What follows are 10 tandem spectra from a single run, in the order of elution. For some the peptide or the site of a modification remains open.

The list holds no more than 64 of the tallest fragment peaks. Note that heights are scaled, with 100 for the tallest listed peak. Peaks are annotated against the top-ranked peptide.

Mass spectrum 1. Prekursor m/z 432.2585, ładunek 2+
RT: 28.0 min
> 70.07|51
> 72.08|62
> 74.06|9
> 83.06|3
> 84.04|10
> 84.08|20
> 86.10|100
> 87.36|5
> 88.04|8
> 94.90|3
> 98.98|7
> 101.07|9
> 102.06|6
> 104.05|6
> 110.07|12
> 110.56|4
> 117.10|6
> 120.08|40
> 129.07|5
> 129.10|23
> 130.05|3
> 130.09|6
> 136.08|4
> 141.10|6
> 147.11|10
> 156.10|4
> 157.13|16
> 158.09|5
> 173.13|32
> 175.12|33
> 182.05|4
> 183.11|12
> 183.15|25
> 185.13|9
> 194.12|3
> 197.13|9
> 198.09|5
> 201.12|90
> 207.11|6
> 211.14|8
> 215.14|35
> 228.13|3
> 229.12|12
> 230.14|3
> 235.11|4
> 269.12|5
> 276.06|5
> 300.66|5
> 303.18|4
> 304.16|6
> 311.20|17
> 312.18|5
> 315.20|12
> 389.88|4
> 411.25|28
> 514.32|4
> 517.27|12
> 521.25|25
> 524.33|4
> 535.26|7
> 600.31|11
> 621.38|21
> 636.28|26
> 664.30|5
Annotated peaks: 175.12 = y1 +R, 312.18 = y2 +H, 411.25 = y3 +V, 524.33 = y4 +I, 621.38 = y5 +P, 311.20 = y5++, 158.09 = y1-NH3, 102.06 = a1, 215.14 = a2, 183.15 = internal-IP-CO, 211.14 = internal-IP, 70.07 = P immonium, 72.08 = V immonium, 84.04 = E-H2O immonium, 86.10 = L/I immonium, 110.07 = H immonium
What it could be:
1. EIPIVHR (0.80)

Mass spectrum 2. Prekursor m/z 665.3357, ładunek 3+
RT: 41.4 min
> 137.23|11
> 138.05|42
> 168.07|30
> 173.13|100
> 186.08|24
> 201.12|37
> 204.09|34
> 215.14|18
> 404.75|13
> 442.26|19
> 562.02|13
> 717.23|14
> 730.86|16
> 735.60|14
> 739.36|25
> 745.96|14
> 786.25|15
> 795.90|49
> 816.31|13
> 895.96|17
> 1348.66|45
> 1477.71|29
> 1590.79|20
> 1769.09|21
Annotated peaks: none made
What it could be: none found

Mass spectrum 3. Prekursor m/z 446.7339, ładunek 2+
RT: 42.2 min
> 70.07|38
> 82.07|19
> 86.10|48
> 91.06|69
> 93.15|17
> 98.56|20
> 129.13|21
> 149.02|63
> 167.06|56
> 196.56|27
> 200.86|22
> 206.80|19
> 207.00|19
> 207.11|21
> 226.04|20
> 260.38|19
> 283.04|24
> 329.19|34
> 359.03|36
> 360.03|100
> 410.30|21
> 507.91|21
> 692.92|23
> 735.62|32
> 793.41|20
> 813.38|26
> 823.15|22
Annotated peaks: none made
What it could be: unidentified

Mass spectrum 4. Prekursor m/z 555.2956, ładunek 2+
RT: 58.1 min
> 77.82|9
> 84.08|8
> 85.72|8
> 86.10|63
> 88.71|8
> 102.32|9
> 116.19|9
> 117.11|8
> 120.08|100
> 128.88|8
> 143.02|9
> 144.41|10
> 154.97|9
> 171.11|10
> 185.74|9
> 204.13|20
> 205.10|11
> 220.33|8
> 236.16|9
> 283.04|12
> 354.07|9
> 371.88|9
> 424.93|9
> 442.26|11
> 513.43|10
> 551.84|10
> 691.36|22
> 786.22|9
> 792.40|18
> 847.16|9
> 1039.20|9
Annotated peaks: 204.13 = y2 +GK, 691.36 = y7, 792.40 = y8 +T, 171.11 = b2 +LG, 205.10 = internal-GF, 84.08 = K-NH3 immonium, 86.10 = L/I immonium, 120.08 = F immonium
What it could be:
1. LGFTGSTEIGK (0.90)

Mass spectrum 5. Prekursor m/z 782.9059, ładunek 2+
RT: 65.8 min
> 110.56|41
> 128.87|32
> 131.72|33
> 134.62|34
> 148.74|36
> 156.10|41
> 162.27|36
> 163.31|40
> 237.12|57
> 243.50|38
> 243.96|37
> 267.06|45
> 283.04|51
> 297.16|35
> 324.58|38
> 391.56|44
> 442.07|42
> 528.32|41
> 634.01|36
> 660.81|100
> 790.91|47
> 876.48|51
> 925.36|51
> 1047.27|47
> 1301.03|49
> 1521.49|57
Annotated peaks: none made
What it could be: none found

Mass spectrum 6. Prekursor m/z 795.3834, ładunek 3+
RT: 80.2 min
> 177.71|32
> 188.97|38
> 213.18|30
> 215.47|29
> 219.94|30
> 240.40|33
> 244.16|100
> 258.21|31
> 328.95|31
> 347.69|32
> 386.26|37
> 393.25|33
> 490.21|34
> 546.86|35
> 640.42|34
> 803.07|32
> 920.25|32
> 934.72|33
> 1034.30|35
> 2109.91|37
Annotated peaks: none made
What it could be: unidentified

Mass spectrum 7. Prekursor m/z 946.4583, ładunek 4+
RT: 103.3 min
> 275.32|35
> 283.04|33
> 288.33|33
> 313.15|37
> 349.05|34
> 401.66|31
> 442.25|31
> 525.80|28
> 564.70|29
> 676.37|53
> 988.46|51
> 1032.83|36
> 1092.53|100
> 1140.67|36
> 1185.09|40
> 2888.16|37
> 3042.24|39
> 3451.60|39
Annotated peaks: none made
What it could be: none found

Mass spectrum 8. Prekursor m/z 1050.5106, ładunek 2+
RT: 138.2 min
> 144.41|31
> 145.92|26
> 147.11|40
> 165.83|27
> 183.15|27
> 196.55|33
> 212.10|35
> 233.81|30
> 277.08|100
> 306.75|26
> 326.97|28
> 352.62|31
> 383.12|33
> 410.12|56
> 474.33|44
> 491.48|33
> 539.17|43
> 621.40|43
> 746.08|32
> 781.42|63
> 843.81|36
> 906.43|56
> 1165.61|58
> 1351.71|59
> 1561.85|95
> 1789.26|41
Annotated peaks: 147.11 = y1 +K, 474.33 = y4 +TII, 621.40 = y5 +F, 1165.61 = y10, 1351.71 = y12 +SV, 1561.85 = y14 +PL, 781.42 = y14++, 410.12 = b3 +MMM[+15.9949], 539.17 = b4 +E, 277.08 = internal-M[+15.9949]E
What it could be:
1. MMM[+15.9949]EPLSVNDSEVFTIIK (0.50)
2. MM[+15.9949]MEPLSVNDSEVFTIIK (0.20)
3. M[+15.9949]MMEPLSVNDSEVFTIIK (0.20)
Positional isomers that this scan does not fully resolve.

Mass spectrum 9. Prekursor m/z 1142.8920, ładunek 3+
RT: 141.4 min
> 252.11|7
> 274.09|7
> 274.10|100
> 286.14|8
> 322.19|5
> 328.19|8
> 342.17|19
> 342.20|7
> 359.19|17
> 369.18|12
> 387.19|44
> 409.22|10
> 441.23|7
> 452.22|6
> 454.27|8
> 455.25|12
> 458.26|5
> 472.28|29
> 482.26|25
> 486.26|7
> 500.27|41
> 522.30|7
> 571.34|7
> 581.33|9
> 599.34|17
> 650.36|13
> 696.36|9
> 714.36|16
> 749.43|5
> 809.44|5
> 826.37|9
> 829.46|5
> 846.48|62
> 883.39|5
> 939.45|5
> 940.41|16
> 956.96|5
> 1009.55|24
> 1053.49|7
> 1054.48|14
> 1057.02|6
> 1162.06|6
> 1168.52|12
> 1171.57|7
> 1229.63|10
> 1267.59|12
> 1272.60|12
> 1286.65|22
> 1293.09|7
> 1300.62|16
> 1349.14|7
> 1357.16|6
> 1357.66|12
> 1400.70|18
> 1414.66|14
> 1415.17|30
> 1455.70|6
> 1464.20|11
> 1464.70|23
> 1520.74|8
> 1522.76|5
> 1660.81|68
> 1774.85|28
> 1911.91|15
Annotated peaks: 322.19 = y2 +FR, 409.22 = y3 +S, 522.30 = y4 +L, 650.36 = y5 +Q, 749.43 = y6 +V, 846.48 = y7 +P, 1009.55 = y8 +Y, 1229.63 = y10 +GY, 1286.65 = y11 +G, 1400.70 = y12 +N, 1660.81 = y14 +PY, 1774.85 = y15 +N, 1911.91 = y16 +H, 1300.62 = y23++, 1357.16 = y24++ +L, 1414.66 = y25++ +D, 1464.20 = y26++ +V, 1520.74 = y27++ +L, 274.10 = b3 +TGD, 387.19 = b4 +L, 500.27 = b5 +L, 599.34 = b6 +V, 714.36 = b7 +D, 829.46 = y7-NH3, 1162.06 = y20-H2O++, 1455.70 = y26-NH3++, 369.18 = b4-H2O, 482.26 = b5-H2O, 581.33 = b6-H2O, 696.36 = b7-H2O, 809.44 = b8-H2O, 359.19 = a4, 472.28 = a5, 571.34 = a6, 252.11 = internal-HN, 286.14 = internal-GDL, 328.19 = internal-LVD, 342.20 = internal-DLL, 452.22 = internal-SLHN, 1357.66 = y24++ isotope, 1415.17 = y25++ isotope, 1464.70 = y26++ isotope
What it could be:
1. TGDLLVDLGSDQTSLHNPYNGGYYPVQLSFR (0.99)

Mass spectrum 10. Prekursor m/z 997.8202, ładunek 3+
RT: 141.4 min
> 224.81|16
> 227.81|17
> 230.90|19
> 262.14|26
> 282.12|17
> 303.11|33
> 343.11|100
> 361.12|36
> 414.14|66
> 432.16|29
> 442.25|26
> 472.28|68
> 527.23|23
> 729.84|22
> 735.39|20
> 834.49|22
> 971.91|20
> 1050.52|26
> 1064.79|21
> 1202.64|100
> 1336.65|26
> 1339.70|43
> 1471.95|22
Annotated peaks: 262.14 = y2 +DK, 472.28 = y4 +PL, 1202.64 = y11, 1339.70 = y12 +H, 1050.52 = y19++, 361.12 = b3 +EC[+57.0215]A, 432.16 = b4 +A, 343.11 = b3-H2O, 414.14 = b4-H2O, 527.23 = b5-H2O, 303.11 = internal-C[+57.0215]AA
What it could be:
1. EC[+57.0215]AALLYAGMESGWLHPVVGSQYPLDK (0.90)

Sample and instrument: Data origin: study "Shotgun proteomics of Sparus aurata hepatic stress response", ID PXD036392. The sample was taken from Sparus aurata. Experimental condition: material: liver; trial: hypoxia; time: 48 h. Peptides were produced with trypsin as the protease. Spectra were acquired on Q Exactive.